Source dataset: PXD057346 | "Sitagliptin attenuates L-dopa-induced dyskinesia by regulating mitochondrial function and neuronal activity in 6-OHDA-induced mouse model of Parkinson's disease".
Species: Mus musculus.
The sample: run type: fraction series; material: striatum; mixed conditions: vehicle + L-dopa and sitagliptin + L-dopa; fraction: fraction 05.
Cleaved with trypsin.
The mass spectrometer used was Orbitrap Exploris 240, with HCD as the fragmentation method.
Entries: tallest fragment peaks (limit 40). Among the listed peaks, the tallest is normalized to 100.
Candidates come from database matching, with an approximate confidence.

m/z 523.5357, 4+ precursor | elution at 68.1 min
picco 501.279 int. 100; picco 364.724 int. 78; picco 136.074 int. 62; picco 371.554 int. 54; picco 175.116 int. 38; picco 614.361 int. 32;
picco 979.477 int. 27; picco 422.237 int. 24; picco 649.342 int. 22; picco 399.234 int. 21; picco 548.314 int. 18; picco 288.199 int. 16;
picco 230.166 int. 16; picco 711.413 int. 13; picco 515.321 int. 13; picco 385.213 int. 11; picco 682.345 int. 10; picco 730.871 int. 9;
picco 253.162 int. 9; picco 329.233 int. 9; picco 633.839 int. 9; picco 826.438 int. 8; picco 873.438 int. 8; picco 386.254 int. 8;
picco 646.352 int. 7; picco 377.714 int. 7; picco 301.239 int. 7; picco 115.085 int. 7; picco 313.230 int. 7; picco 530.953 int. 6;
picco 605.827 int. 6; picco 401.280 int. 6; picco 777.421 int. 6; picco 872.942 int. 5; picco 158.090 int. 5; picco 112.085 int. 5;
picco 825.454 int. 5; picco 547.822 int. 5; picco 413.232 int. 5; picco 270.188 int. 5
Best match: [TMT6plex]-VGDLYSDLRDGRNLLR
Estimated confidence: almost certain, 99%
Chemical formula: C87[13C]4H152N27[15N]O28; Share of listed intensity explained: 91%; Cleavages seen: 12 of 15; Protein: Spectrin beta chain (Sptbn2, Q68FG2); Position in protein: 78-93; Species: Mus musculus
Peak identities: {"y1": 175.116, "y2": 288.199, "y3": 401.280, "y4": 515.321, "y6^2+": 364.724, "y7^2+": 422.237, "y9^3+": 371.554, "y13^3+": 530.953, "b1": 329.233, "b2": 386.254, "b3": 501.279, "b4": 614.361, "b5": 777.421, "b7": 979.477, "b10^2+": 682.345, "y1-NH3": 158.090, "y2-H2O": 270.188, "y6-NH3": 711.413, "y7-H2O": 825.454, "y7-NH3": 826.438, "y7-H2O^2+": 413.232, "y9-H2O^2+": 547.822, "y9-NH3^2+": 548.314, "y10-NH3^2+": 605.827, "y11-NH3^2+": 649.342, "y12-NH3^2+": 730.871, "y15-H2O^2+": 872.942, "y15-NH3^2+": 873.438, "a1": 301.239, "internal DLR": 385.213, "R-NH3 immonium": 112.085, "Y immonium": 136.074, "tag ion": 230.166}